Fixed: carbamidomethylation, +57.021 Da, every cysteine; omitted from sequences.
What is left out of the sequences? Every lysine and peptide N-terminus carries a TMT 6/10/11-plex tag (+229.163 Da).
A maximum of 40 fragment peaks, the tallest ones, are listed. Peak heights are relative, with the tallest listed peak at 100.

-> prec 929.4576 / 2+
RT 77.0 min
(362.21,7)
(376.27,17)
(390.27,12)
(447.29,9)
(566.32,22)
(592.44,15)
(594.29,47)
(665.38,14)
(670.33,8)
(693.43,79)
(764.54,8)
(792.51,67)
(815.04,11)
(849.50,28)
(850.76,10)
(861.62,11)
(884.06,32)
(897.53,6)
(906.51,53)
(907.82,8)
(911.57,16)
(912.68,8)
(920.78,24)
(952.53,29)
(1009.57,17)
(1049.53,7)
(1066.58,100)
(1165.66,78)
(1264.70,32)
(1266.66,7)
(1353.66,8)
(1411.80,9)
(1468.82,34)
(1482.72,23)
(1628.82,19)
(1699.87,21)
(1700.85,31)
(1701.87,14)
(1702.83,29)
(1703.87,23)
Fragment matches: 362.21 -> a1, 376.27 -> y1, 390.27 -> b1, 447.29 -> b2, 566.32 -> a3, 592.44 -> y3, 594.29 -> b3, 665.38 -> a4, 693.43 -> b4, 764.54 -> a5, 792.51 -> b5, 849.50 -> y5, 906.51 -> y6, 920.78 -> parent-H2O²⁺, 952.53 -> b6, 1009.57 -> b7, 1049.53 -> y7-NH3, 1066.58 -> y7, 1165.66 -> y8, 1264.70 -> y9, 1266.66 -> b9, 1353.66 -> b10, 1411.80 -> y10, 1468.82 -> y11, 1482.72 -> b11
Top hit: CGFVVCGPCSEK
ID confidence: very strong, 99%
Close rivals: none close
Monoisotopic mass: 1856.8989 Da
Precursor error: +0.9 ppm
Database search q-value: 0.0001
Species: Homo sapiens
Precursor neutral mass: 1856.901 Da
Order not fixed by the main ion series: P8-C9

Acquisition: The sample was obtained from Homo sapiens. Conditions of this sample: run type: fraction series; strain: Jurkat; material: cells; health: T-cell acute lymphoblastic leukemia cell line; time: 4 hours; tmt channels: vehicle (DMSO) x3, ALV1 1 µM, ALV2 1 µM; fraction: 17. Digestion of the proteins employed trypsin. Spectra were recorded on Orbitrap Fusion Lumos using CID fragmentation. Expect fragment mass errors of up to 0.5 m/z.